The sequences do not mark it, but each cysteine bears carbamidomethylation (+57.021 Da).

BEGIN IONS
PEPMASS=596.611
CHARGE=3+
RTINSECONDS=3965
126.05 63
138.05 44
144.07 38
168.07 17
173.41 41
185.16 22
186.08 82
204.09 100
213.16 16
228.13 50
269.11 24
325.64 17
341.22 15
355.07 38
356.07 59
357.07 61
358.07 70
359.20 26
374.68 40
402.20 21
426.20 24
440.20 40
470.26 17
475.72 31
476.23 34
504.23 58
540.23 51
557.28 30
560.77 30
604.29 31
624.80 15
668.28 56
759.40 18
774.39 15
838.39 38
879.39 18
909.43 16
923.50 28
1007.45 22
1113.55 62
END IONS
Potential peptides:
1. VLHHM[Oxidation]GGMAGLQSMM[Oxidation]R (45%)
2. VLHHM[Oxidation]GGMAGLQSM[Oxidation]MR (35%)
The peaks do not settle the modification site.
Source protein: Signal recognition particle subunit SRP54 (SRP54, P61011)
Species: Homo sapiens
Precursor neutral mass: 1786.811 Da
Fragment matches (best match): a2 185.16, b2 213.16, y5-H2O++ 325.64, b7++ 374.68, b8++ 440.20, b9++ 475.72, y4-CH4SO 476.23, b10++ 504.23, y4 540.23, b11++ 560.77, y5-CH4SO 604.29, b12++ 624.80, y5 668.28, y7-CH4SO 774.39, y7 838.39, b8 879.39, y8 909.43, b10 1007.45

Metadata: Species: Homo sapiens. Conditions of this sample: material: cells; extract: tryptic digest, VVA lectin enrichment (Tn glycopeptides). Digestion protease: trypsin. Mass spectrometer Orbitrap Fusion, fragmentation HCD.